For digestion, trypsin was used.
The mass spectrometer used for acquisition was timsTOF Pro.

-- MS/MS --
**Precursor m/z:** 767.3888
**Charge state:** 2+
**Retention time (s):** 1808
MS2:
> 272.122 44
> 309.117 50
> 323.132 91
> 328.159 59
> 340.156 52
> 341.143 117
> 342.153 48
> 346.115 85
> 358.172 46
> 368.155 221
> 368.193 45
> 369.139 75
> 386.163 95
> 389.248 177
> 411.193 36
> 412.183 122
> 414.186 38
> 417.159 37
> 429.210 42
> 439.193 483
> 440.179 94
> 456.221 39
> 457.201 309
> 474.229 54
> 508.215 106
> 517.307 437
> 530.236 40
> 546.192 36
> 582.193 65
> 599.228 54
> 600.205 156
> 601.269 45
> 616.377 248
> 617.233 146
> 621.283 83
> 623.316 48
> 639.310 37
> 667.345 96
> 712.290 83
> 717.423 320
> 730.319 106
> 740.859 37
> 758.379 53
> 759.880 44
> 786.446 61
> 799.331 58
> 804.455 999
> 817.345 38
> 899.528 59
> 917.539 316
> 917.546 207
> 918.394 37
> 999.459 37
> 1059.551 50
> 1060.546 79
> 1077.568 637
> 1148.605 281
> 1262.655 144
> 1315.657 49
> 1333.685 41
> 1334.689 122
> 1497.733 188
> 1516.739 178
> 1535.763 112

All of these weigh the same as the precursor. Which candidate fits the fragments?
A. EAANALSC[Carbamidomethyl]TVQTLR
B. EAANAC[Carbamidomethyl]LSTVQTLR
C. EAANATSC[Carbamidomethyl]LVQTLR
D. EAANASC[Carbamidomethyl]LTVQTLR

Option B: EAANAC[Carbamidomethyl]LSTVQTLR.

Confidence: 0.99
Explained peaks:
272.122 b(3)
328.159 AANA internal
346.115 NAC[Carbamidomethyl] internal
358.172 a(4)
368.155 b(4)-H2O
369.139 b(4)-NH3
386.163 b(4)
389.248 y(3)
429.210 a(5)
439.193 b(5)-H2O
440.179 b(5)-NH3
457.201 b(5)
517.307 y(4)
599.228 b(6)-H2O
600.205 b(6)-NH3
616.377 y(5)
617.233 b(6)
623.316 y(11)-NH3²⁺
667.345 y(12)²⁺
717.423 y(6)
730.319 b(7)
758.379 prec-H2O²⁺
786.446 y(7)-H2O
799.331 b(8)-H2O
804.455 y(7)
817.345 b(8)
899.528 y(8)-H2O
917.539 y(8)
918.394 b(9)
999.459 b(10)-H2O
1059.551 y(9)-H2O
1060.546 y(9)-NH3
1077.568 y(9)
1148.605 y(10)
1262.655 y(11)
1333.685 y(12)